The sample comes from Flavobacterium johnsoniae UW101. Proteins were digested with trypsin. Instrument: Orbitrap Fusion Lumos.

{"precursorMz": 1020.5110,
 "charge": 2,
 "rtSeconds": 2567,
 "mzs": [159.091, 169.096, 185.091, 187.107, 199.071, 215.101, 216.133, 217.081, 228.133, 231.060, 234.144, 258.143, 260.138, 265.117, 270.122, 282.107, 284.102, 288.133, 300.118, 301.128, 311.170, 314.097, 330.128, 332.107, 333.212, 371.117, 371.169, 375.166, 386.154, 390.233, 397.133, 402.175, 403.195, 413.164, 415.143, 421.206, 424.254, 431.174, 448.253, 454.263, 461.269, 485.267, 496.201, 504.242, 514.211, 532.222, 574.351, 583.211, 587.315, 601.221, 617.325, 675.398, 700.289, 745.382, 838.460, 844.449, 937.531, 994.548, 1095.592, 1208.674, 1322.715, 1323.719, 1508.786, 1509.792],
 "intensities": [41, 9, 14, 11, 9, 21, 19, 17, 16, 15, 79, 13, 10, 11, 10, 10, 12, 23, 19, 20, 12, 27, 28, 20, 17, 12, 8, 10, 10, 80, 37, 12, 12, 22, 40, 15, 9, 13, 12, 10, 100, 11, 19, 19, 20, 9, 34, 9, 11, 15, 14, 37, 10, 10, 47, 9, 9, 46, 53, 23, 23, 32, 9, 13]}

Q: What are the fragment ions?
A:
234.144  y(2) +SK
333.212  y(3) +V
390.233  y(4) +G
461.269  y(5) +A
574.351  y(6) +I
675.398  y(7) +T
838.460  y(8) +Y
937.531  y(9) +V
994.548  y(10) +G
1095.592  y(11) +T
1208.674  y(12) +L
1322.715  y(13) +N
1508.786  y(14) +W
215.101  b(2) +VD
330.128  b(3) +D
431.174  b(4) +T
532.222  b(5) +T
216.133  y(2)-H2O
413.164  b(4)-H2O
514.211  b(5)-H2O
700.289  b(6)-H2O
187.107  a(2)
199.071  int DT-H2O
217.081  int DT
228.133  int NL
231.060  int DD
258.143  int TGV
260.138  int TW-CO
265.117  int YT
270.122  int TW-H2O
288.133  int TW
301.128  int WN
314.097  int DDT-H2O
332.107  int DDT
402.175  int TWN
421.206  int TGVY
159.091  Imm-W
1323.719  y(13) M+1
1509.792  y(14) M+1

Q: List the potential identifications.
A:
1. VDDTTWNLTGVYTIAGVSK	almost certain

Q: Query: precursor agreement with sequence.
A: Calc. m/z 1020.5178, error -6.7 ppm.

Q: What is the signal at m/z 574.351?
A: The peak at m/z 574.351 is assigned to y(6), which represents the last 6 residues (IAGVSK), charge 1+.

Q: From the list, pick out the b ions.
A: b2, b3, b4 and b5.